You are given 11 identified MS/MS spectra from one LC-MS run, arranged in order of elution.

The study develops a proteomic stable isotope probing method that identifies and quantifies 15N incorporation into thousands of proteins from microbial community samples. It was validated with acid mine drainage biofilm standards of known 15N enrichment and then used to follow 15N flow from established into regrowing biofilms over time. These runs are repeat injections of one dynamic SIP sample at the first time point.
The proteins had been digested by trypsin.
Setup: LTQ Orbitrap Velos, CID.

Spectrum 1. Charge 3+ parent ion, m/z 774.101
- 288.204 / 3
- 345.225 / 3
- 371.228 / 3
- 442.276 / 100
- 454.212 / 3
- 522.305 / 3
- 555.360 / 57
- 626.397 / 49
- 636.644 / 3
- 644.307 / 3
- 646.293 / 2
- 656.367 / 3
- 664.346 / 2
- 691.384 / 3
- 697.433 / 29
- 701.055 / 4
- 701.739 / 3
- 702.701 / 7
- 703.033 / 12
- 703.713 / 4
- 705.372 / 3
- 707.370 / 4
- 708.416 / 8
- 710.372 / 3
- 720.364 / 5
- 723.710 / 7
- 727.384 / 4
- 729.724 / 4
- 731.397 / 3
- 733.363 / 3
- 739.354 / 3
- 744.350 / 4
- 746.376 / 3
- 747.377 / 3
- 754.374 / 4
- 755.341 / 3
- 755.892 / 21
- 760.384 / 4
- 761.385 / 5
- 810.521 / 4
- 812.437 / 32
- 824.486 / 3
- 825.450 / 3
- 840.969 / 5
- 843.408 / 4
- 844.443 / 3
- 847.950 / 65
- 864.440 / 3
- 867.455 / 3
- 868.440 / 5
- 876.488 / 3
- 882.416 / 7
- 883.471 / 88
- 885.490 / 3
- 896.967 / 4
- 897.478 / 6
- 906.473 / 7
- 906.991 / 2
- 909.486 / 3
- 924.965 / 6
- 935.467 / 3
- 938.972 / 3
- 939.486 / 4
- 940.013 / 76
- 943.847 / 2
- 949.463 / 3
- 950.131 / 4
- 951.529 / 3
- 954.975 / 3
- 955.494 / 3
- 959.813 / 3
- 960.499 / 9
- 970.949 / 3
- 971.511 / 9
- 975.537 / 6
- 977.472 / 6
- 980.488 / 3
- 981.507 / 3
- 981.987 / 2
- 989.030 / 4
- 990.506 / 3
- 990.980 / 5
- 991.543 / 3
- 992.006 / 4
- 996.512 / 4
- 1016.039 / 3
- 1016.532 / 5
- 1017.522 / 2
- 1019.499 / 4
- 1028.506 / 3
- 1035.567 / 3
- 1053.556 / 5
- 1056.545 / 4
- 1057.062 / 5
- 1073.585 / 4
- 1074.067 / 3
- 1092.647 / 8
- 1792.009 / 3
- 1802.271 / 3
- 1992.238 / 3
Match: TGVLPENLFPEIEALAALPGLR
P(correct): 90%
Not ruled out: none
Cleavages seen: 9 of 21
Assigned peaks:
* 288.204 = y2+
* 345.225 = y3+
* 371.228 = b4+
* 442.276 = y4+
* 555.360 = y5+
* 626.397 = y6+
* 697.433 = y7+
* 810.521 = y8+
* 971.511 = b9+
* 975.537 = y18++

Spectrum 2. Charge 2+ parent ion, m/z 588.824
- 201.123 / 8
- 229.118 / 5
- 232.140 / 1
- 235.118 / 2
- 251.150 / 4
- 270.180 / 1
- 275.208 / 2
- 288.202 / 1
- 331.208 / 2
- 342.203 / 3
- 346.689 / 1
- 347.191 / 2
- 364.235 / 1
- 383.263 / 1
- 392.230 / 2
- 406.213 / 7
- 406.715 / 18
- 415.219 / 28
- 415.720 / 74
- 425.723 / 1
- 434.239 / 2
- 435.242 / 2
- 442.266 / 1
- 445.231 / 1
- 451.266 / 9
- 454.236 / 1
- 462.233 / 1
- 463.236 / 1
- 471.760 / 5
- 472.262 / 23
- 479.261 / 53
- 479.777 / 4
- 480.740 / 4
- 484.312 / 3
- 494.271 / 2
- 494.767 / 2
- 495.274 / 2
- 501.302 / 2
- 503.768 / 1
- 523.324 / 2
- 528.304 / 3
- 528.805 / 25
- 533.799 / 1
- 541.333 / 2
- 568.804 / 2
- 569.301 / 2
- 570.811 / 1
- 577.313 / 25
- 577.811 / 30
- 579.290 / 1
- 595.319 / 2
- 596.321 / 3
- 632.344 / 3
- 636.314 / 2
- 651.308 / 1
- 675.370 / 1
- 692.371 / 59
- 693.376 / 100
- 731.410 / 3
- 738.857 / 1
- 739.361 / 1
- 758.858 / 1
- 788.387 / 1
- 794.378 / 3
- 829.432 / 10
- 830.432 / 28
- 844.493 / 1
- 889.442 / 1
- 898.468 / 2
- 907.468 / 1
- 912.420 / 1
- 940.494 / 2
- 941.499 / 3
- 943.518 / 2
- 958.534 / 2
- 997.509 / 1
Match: GIVLTGGGSM[Oxidation]LR
P(correct): 90%
Not ruled out: none
Cleavages seen: 8 of 11
Assigned peaks:
* 270.180 = b3+
* 288.202 = y2+
* 383.263 = b4+
* 435.242 = y3+
* 445.231 = y9-H2O++
* 454.236 = y9++
* 484.312 = b5+
* 494.767 = y10-H2O++
* 503.768 = y10++
* 523.324 = b6-H2O+
* 541.333 = b6+
* 579.290 = y5+
* 636.314 = y6+
* 794.378 = y8+
* 889.442 = b10+
* 907.468 = y9+

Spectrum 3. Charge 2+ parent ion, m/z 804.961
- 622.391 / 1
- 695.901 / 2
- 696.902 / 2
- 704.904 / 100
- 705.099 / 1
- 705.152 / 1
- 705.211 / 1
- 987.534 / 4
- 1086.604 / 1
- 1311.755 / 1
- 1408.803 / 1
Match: TVPPKVPIEIGETTK
P(correct): 90%
Not ruled out: none
Cleavages seen: 4 of 14
Assigned peaks:
* 622.391 = b6+
* 695.901 = y13-H2O++
* 704.904 = y13++
* 987.534 = y9+
* 1086.604 = y10+
* 1311.755 = y12+
* 1408.803 = y13+

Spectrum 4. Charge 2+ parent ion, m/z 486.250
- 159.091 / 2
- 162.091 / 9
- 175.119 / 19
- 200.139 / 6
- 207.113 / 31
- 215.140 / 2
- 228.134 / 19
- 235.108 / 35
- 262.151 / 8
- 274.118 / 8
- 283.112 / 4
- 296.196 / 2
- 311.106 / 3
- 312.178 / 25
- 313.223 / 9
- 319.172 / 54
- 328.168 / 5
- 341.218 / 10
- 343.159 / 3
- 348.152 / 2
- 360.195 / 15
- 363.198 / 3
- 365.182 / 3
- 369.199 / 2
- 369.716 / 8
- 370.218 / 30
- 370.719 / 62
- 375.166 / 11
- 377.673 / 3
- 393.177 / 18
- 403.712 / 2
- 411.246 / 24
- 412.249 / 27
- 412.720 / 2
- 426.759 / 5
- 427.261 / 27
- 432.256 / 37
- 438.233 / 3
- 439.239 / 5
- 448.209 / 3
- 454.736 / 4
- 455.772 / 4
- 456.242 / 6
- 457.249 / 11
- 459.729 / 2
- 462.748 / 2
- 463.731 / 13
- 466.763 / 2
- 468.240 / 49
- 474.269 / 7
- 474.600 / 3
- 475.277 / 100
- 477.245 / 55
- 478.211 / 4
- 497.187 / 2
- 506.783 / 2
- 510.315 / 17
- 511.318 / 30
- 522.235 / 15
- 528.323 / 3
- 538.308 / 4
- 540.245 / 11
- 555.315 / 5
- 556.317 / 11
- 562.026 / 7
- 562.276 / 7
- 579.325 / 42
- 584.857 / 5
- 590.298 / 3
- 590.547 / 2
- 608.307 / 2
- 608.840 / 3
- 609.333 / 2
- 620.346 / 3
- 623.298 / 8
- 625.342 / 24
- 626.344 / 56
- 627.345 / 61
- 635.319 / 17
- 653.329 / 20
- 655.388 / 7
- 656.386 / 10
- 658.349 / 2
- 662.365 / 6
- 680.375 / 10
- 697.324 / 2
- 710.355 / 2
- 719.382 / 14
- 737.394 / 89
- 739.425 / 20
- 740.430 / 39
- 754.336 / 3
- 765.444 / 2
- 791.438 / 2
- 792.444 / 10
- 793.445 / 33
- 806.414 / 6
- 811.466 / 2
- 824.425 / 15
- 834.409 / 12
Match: FSGTFLGSR
P(correct): 99%
Not ruled out: none
Cleavages seen: 8 of 8
Assigned peaks:
* 175.119 = y1+
* 207.113 = a2+
* 235.108 = b2+
* 262.151 = y2+
* 274.118 = b3-H2O+
* 319.172 = y3+
* 360.195 = y7-H2O++
* 365.182 = a4+
* 369.199 = y7++
* 375.166 = b4-H2O+
* 393.177 = b4+
* 403.712 = y8-H2O++
* 412.720 = y8++
* 432.256 = y4+
* 477.245 = prec-H2O++
* 522.235 = b5-H2O+
* 540.245 = b5+
* 579.325 = y5+
* 635.319 = b6-H2O+
* 653.329 = b6+
* 662.365 = y6-H2O+
* 680.375 = y6+
* 710.355 = b7+
* 719.382 = y7-H2O+
* 737.394 = y7+
* 806.414 = y8-H2O+
* 824.425 = y8+

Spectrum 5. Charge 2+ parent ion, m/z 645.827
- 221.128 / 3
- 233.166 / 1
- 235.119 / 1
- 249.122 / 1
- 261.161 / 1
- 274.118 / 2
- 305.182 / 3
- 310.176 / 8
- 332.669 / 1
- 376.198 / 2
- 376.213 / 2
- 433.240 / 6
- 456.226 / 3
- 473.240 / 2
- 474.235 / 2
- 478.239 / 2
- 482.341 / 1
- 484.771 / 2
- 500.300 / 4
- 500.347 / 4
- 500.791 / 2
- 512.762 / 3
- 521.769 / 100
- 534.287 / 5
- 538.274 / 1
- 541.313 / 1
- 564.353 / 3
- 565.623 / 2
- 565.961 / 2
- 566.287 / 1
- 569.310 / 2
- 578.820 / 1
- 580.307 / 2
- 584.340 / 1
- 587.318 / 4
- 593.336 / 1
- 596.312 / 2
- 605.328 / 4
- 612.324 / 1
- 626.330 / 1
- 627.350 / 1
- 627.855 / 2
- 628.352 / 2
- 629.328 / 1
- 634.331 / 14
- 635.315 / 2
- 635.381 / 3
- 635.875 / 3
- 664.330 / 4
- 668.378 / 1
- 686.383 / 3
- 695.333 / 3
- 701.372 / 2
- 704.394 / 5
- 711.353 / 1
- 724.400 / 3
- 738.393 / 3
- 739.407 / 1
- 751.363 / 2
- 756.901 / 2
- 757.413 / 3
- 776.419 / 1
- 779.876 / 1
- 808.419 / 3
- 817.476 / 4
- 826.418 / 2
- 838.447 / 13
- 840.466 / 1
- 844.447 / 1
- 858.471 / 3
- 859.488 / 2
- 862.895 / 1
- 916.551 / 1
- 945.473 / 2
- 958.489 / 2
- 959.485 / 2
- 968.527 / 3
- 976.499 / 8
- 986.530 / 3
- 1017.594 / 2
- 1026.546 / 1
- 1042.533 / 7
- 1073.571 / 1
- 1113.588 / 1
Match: TFPHLDEIYR
P(correct): 98%
Not ruled out: none
Cleavages seen: 5 of 9
Assigned peaks:
* 221.128 = a2+
* 235.119 = internal-PH
* 249.122 = b2+
* 473.240 = y7++
* 512.762 = y8-H2O++
* 521.769 = y8++
* 580.307 = y4+
* 596.312 = b5+
* 695.333 = y5+
* 711.353 = b6+
* 808.419 = y6+
* 945.473 = y7+
* 1042.533 = y8+

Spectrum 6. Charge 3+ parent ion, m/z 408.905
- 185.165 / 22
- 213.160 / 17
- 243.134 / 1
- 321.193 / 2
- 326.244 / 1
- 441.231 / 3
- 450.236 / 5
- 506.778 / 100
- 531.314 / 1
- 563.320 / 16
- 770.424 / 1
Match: VLIEEMIHIK
P(correct): 99%
Not ruled out: none
Cleavages seen: 5 of 9
Assigned peaks:
* 185.165 = a2+
* 213.160 = b2+
* 243.134 = internal-IE
* 321.193 = y5++
* 326.244 = b3+
* 441.231 = y7-H2O++
* 450.236 = y7++
* 506.778 = y8++
* 563.320 = y9++
* 770.424 = y6+

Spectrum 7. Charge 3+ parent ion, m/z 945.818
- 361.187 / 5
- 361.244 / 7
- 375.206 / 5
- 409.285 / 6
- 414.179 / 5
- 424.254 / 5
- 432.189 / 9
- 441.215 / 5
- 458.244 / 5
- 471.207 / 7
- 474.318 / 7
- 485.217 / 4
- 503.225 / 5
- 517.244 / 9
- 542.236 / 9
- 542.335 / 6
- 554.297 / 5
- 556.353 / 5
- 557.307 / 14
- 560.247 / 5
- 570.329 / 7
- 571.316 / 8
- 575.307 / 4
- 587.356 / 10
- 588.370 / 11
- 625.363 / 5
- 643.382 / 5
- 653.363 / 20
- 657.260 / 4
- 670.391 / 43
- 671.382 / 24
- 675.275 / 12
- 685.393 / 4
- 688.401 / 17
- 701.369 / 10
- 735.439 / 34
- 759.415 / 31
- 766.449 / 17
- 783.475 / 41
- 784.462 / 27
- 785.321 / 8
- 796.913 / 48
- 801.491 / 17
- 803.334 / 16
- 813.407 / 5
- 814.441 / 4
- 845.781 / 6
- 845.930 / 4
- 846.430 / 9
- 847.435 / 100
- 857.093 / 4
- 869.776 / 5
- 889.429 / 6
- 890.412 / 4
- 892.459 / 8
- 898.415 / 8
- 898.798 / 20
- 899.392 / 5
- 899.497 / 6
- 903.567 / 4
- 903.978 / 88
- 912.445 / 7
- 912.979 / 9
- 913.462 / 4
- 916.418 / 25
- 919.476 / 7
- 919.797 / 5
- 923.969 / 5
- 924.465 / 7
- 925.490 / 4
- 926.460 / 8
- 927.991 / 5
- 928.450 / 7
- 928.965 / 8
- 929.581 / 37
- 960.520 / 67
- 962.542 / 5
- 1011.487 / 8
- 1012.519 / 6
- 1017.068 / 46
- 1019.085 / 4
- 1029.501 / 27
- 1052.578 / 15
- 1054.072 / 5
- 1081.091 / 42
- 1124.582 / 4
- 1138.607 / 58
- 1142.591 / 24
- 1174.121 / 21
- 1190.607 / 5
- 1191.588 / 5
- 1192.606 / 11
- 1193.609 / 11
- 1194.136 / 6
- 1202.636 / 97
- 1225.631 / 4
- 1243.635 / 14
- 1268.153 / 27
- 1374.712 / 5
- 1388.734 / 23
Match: AASAMGADGALIITPYYNRPTQEGLVR
P(correct): 90%
Not ruled out: none
Cleavages seen: 12 of 26
Assigned peaks:
* 414.179 = b5-H2O+
* 432.189 = b5+
* 471.207 = b6-H2O+
* 542.236 = b7-H2O+
* 560.247 = b7+
* 657.260 = b8-H2O+
* 675.275 = b8+
* 785.321 = b10-H2O+
* 796.913 = y13++
* 803.334 = b10+
* 847.435 = y14++
* 898.415 = b11-H2O+
* 899.497 = y8+
* 903.978 = y15++
* 916.418 = b11+
* 960.520 = y16++
* 1011.487 = b12-H2O+
* 1017.068 = y17++
* 1029.501 = b12+
* 1052.578 = y18++
* 1081.091 = y19++
* 1124.582 = b13-H2O+
* 1138.607 = y20++
* 1142.591 = b13+
* 1174.121 = y21++
* 1202.636 = y22++
* 1225.631 = b14-H2O+
* 1243.635 = b14+
* 1268.153 = y23++

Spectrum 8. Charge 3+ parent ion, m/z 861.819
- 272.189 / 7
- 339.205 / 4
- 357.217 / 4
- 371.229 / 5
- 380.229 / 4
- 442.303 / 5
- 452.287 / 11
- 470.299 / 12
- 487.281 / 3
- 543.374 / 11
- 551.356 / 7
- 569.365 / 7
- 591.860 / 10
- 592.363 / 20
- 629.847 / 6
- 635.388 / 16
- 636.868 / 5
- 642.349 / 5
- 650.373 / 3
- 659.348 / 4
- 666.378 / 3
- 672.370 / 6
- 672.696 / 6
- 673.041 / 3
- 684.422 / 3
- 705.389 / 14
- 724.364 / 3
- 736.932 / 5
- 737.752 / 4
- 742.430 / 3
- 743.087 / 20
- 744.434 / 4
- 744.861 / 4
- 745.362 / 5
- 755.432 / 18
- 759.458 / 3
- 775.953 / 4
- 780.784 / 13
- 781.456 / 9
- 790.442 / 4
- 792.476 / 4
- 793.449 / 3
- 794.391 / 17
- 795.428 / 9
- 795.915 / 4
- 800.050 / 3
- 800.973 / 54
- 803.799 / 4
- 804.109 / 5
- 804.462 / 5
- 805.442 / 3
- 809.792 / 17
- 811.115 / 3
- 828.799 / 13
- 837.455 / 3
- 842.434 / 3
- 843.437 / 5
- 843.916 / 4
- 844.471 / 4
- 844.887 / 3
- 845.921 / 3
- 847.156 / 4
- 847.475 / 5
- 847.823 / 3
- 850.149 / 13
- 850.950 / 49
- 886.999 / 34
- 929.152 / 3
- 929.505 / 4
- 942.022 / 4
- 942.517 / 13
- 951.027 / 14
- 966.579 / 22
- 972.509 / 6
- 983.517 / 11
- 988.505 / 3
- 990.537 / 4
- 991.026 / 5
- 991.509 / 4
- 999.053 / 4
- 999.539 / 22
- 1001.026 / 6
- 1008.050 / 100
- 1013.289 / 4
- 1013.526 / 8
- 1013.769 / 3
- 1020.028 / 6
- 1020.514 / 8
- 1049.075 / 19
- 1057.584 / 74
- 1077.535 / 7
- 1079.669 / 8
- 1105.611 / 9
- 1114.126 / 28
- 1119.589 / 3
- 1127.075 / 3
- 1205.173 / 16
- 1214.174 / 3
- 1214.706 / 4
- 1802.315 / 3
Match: VGSLLVNQGDKTVGIITETDIVRR
P(correct): 99%
Not ruled out: none
Cleavages seen: 14 of 23
Assigned peaks:
* 272.189 = y4++
* 339.205 = b4-H2O+
* 357.217 = b4+
* 371.229 = internal-GSLL
* 380.229 = y6++
* 442.303 = a5+
* 452.287 = b5-H2O+
* 470.299 = b5+
* 543.374 = y4+
* 551.356 = b6-H2O+
* 569.365 = b6+
* 636.868 = y11++
* 666.378 = b7-NH3+
* 736.932 = y13++
* 780.784 = y21+++
* 800.973 = y14++
* 809.792 = y22+++
* 828.799 = y23+++
* 886.999 = y16++
* 942.022 = y17-H2O++
* 942.517 = y17-NH3++
* 951.027 = y17++
* 972.509 = y8-NH3+
* 983.517 = b10+
* 999.053 = y18-H2O++
* 999.539 = y18-NH3++
* 1008.050 = y18++
* 1049.075 = y19-NH3++
* 1057.584 = y19++
* 1105.611 = y20-NH3++
* 1114.126 = y20++
* 1205.173 = b23++
* 1214.174 = y22++

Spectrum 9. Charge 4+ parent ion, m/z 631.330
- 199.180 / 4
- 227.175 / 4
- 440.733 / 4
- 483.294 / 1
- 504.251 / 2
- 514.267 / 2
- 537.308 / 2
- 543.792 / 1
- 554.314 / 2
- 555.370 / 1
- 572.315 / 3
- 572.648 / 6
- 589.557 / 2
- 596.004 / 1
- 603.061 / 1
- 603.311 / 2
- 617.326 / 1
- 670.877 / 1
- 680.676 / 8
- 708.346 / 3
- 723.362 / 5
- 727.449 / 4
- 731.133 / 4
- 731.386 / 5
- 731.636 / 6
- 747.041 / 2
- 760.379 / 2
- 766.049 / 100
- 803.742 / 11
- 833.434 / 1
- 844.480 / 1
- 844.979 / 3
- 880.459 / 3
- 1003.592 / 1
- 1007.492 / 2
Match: ILGAQPEREIEEAGFSLGEALHR
P(correct): 90%
Not ruled out: none
Cleavages seen: 7 of 22
Assigned peaks:
* 199.180 = a2+
* 227.175 = b2+
* 483.294 = b5+
* 543.792 = y10++
* 554.314 = b10++
* 603.061 = y22++++
* 603.311 = y22++++ isotope
* 680.676 = y18+++
* 708.346 = y13++
* 723.362 = y19+++
* 747.041 = y20+++
* 766.049 = y21+++
* 803.742 = y22+++

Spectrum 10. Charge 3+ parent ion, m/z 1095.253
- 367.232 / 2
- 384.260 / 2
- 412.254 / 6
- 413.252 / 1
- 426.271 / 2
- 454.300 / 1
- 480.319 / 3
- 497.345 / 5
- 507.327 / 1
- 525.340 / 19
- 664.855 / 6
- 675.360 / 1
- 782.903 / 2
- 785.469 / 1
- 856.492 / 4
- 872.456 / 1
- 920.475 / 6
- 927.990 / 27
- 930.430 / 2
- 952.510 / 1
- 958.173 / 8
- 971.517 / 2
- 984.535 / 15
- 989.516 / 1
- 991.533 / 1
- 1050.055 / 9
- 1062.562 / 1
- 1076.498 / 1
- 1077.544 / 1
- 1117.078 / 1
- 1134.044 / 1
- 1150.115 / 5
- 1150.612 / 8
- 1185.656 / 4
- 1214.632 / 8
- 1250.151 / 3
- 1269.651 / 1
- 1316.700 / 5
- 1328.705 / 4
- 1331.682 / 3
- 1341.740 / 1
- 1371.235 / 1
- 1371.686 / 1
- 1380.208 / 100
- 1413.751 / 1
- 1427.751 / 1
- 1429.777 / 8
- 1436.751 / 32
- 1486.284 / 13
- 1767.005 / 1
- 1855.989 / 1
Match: AAGLVLPYAEVTMIPQTTVPLEGKEAQAMVR
P(correct): 90%
Not ruled out: none
Cleavages seen: 13 of 30
Assigned peaks:
* 384.260 = a5+
* 412.254 = b5+
* 497.345 = a6+
* 507.327 = b6-H2O+
* 525.340 = b6+
* 664.855 = y12++
* 675.360 = y6+
* 856.492 = b9+
* 927.990 = y17++
* 971.517 = y9-H2O+
* 984.535 = y18++
* 989.516 = y9+
* 1050.055 = y19++
* 1150.115 = y21++
* 1150.612 = y21++ isotope
* 1185.656 = b12+
* 1214.632 = y22++
* 1250.151 = y23++
* 1316.700 = b13+
* 1328.705 = y12+
* 1331.682 = y24++
* 1371.686 = y25-NH3++
* 1380.208 = y25++
* 1429.777 = b14+
* 1436.751 = y26++
* 1486.284 = y27++

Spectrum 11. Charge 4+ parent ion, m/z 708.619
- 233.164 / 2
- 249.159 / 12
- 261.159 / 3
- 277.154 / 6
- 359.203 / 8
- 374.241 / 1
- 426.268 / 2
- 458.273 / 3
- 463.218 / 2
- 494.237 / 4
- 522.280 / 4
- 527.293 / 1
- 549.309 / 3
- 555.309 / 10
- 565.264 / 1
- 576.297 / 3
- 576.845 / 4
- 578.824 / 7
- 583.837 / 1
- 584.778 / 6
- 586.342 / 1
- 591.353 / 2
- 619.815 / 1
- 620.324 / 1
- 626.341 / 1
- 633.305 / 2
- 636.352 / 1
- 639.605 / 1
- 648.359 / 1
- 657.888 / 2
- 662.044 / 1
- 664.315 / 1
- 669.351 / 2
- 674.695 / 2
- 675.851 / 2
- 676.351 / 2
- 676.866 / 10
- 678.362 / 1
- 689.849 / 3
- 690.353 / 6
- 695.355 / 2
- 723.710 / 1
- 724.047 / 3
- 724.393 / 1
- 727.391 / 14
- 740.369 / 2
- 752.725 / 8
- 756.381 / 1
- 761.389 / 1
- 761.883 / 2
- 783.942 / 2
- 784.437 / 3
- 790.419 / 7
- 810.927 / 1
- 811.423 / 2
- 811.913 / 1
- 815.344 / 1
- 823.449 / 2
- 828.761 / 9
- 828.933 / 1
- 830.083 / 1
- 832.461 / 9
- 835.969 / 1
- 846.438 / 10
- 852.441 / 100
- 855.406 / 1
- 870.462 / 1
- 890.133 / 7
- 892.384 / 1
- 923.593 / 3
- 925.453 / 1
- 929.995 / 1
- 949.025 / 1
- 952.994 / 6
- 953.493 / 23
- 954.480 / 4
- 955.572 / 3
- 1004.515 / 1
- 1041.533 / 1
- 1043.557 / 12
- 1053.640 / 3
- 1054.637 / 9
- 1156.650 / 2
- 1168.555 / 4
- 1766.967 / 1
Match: YLADLSFDKDPLTGEIALLTTQHNR
P(correct): 99%
Not ruled out: none
Cleavages seen: 17 of 24
Assigned peaks:
* 249.159 = a2+
* 277.154 = b2+
* 463.218 = b4+
* 527.293 = y9++
* 555.309 = y15+++
* 576.297 = b5+
* 583.837 = y10++
* 584.778 = b10++
* 633.305 = b11++
* 636.352 = y17+++
* 648.359 = y11++
* 674.695 = y18+++
* 676.866 = y12++
* 689.849 = b12++
* 723.710 = y19+++
* 724.047 = y19+++ isotope
* 727.391 = y13++
* 740.369 = b13++
* 752.725 = y20+++
* 756.381 = y6+
* 783.942 = y14++
* 784.437 = y14++ isotope
* 790.419 = y21+++
* 823.449 = y15-H2O++
* 828.761 = y22+++
* 832.461 = y15++
* 852.441 = y23+++
* 890.133 = y24+++
* 925.453 = b17++
* 1168.555 = b10+